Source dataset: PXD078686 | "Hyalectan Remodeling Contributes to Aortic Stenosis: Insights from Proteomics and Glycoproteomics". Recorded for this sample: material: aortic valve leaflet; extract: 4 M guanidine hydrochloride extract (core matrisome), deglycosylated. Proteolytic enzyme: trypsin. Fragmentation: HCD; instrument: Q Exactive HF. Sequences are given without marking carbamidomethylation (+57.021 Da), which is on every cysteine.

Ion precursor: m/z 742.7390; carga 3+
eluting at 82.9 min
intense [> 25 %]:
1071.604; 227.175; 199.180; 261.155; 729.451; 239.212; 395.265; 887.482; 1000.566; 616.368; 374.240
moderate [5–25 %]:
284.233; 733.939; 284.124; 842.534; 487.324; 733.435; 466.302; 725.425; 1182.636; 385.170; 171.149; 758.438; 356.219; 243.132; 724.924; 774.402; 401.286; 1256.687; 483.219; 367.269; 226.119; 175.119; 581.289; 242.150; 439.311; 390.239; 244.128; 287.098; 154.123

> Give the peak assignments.
y2 (261.155) | y3 (374.240) | y4 (487.324) | y5 (616.368) | y6 (729.451) | y7 (842.534) | y11 (1256.687) | b2 (227.175) | b3 (390.239) | b7 (774.402) | y2-NH3 (244.128) | y10-NH3 (1182.636) | a2 (199.180) | int. PAD (284.124) | int. GND (287.098) | int. LLE (356.219) | int. PADT (385.170) | int. PVGND (483.219) | int. PADTPV (581.289)

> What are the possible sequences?
LLYPADTPVGNDQLLEILNK
Match confidence: 99%